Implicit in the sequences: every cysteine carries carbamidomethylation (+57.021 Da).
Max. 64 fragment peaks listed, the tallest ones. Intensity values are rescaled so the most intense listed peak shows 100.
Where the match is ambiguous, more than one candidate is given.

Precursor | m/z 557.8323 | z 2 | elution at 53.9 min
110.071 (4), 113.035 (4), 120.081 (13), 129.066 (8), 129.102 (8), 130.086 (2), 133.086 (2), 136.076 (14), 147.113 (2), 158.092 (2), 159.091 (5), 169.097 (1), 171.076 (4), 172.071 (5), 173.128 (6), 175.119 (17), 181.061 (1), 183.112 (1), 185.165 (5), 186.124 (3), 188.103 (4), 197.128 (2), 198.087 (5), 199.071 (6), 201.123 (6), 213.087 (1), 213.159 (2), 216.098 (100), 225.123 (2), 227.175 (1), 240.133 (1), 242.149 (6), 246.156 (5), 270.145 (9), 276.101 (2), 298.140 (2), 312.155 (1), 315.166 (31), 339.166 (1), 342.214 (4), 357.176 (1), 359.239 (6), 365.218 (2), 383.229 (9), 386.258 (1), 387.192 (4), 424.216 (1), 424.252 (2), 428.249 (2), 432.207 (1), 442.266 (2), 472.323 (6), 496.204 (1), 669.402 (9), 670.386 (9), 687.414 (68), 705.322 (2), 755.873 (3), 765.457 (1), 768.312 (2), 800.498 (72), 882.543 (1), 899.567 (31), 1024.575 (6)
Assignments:
m/z 175.119: y1
m/z 246.156: y2
m/z 359.239: y3
m/z 472.323: y4
m/z 687.414: y6
m/z 800.498: y7
m/z 899.567: y8
m/z 216.098: b2
m/z 315.166: b3
m/z 428.249: b4
m/z 158.092: y1-17
m/z 342.214: y3-17
m/z 669.402: y6-18
m/z 670.386: y6-17
m/z 882.543: y8-17
m/z 198.087: b2-18
m/z 199.071: b2-17
m/z 298.140: b3-17
m/z 188.103: a2
m/z 173.128: int(SL-28)
m/z 183.112: int(SL-18)
m/z 185.165: int(VI-28)
m/z 201.123: int(SL)
m/z 213.159: int(VI)
m/z 227.175: int(LL)
m/z 242.149: int(IQ)
m/z 442.266: int(IQSL)
What it could be:
#1 TNVIQSLLAR, probability 0.99
Modifications: none; Formula: C48H87N15O15; Intensity explained: 75%; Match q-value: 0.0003; Precursor neutral mass: 1113.650 Da

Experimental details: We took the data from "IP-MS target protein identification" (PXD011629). The proteins had been digested by trypsin. Frag. method: HCD.